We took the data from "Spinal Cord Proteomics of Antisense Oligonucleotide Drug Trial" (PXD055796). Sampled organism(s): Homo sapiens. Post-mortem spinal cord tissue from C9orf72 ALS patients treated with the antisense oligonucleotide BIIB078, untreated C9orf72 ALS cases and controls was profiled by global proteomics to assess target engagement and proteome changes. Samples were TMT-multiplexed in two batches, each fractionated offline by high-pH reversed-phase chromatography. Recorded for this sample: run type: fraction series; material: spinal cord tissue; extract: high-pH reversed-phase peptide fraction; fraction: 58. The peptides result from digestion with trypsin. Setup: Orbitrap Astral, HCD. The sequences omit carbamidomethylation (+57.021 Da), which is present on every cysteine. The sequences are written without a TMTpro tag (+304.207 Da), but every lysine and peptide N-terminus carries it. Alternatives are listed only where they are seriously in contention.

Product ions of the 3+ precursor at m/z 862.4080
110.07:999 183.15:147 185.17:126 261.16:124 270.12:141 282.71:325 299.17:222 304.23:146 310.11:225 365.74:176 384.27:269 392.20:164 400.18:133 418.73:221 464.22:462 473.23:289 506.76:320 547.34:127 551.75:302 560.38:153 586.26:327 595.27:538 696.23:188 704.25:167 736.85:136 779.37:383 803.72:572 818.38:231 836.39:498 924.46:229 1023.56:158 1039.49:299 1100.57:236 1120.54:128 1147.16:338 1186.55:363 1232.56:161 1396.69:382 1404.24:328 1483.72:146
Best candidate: ETEDGHESPLFDFIESCLR [0.90]
Modifications: only the fixed ones
Calculated monoisotopic mass: 2584.2076 Da
Error: -2.1 ppm
Bond coverage: 7 of 18
Taxon: Homo sapiens
Observed mass: 2584.202 Da
Residues the ladder does not order: E1-D4, H6-E7, P9-L10, F13-R19
Assigned peaks: 110.07 is immonium H; 310.11 is internal DGH; 473.23 is internal PLFD; 551.75 is b7(2+); 586.26 is b8-H2O(2+); 595.27 is b8(2+); 779.37 is b4; 818.38 is b5-H2O; 836.39 is b5; 924.46 is y7; 1039.49 is y8; 1186.55 is y9; 1396.69 is y11; 1483.72 is y12